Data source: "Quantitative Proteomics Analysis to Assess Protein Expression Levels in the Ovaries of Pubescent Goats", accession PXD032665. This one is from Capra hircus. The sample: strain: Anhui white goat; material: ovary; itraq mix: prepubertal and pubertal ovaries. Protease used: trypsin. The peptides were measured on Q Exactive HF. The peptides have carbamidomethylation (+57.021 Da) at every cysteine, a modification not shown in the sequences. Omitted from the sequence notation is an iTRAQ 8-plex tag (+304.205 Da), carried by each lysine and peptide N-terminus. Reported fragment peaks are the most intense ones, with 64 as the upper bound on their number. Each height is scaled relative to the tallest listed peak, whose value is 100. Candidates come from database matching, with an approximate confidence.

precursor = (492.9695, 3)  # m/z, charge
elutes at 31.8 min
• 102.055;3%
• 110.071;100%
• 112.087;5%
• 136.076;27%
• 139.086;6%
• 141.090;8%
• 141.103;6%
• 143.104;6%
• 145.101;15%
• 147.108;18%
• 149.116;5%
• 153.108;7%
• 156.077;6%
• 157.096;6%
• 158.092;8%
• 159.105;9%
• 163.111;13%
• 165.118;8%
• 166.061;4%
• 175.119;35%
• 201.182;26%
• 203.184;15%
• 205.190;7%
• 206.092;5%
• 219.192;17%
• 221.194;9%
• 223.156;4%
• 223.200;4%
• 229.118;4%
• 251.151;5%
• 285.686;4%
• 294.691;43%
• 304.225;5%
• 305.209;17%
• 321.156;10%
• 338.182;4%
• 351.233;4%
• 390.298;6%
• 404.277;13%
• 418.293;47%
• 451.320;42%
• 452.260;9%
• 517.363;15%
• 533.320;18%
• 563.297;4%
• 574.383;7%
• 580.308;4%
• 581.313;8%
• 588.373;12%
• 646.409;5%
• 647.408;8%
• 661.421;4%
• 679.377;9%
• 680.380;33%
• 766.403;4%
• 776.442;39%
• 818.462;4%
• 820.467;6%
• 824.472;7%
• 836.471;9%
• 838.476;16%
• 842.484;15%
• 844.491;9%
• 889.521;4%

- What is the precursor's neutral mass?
  (m/z − 1.00728) × 3 = 1475.887 Da.

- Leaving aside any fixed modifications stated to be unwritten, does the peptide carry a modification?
  No modifications to list.

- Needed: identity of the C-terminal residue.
  Residue: lysine (K).

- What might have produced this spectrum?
  LVGSDLHK 0.99

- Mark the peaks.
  {"y1": 451.320, "y2": 588.373, "y2²⁺": 294.691, "y3²⁺": 351.233, "y5²⁺": 452.260, "b1": 418.293, "b2": 517.363, "b3": 574.383, "b4": 661.421, "b5": 776.442, "b6": 889.521, "a1": 390.298, "H immonium": 110.071, "whole tag": 305.209}

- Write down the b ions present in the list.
  b1, b2, b3, b4, b5 and b6.

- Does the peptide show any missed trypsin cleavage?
  No missed cleavages.

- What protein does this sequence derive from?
  EMILIN-1 (A0A8C2RKQ7), residues 514 to 521; the same sequence is also encoded elsewhere (other genes: 1).

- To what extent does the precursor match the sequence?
  Using the theoretical m/z of 492.9713, one obtains an error of -3.7 ppm.